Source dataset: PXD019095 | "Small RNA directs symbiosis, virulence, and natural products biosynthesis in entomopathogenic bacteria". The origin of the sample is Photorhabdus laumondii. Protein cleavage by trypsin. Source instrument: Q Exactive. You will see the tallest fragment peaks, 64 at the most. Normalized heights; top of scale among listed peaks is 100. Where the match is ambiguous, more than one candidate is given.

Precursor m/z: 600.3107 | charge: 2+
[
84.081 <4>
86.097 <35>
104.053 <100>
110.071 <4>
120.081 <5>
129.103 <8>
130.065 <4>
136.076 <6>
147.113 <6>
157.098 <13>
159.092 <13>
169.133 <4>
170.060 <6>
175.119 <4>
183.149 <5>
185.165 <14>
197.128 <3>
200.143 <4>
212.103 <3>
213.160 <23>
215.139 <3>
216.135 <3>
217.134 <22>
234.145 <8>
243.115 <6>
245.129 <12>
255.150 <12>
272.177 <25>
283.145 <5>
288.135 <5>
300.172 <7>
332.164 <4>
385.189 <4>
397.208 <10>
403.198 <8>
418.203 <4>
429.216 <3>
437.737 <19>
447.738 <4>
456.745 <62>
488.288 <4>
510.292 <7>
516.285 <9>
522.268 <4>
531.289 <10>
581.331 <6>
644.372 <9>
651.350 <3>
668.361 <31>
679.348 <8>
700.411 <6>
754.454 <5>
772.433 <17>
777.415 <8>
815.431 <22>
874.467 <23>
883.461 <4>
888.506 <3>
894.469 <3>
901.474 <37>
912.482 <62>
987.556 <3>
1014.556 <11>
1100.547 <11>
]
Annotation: immonium M (104.053), y8 (912.482), y8++ (456.745), immonium L/I (86.097), y6 (668.361), y7 (815.431), int. PF-CO (217.134), b2 (157.098), int. PF (245.129), y10 (1100.547), y3 (397.208), int. PFSAL (516.285), y2 (234.145), a2 (129.103), int. PFSALY (679.348), int. PFSA (403.198), y4 (510.292), immonium Y (136.076), y1 (147.113), y5 (581.331), b3 (288.135), immonium F (120.081), int. PFS (332.164), y9++ (522.268), b4 (385.189), y8-H2O++ (447.738), immonium K-NH3 (84.081), y8-H2O (894.469), y2-H2O (216.135)
Best candidate: VGMPFSALYSK
Confidence: 99%
PTMs: none
Error: +1.0 ppm
Explained intensity: 60%
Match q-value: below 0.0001
Measured neutral mass: 1198.607 Da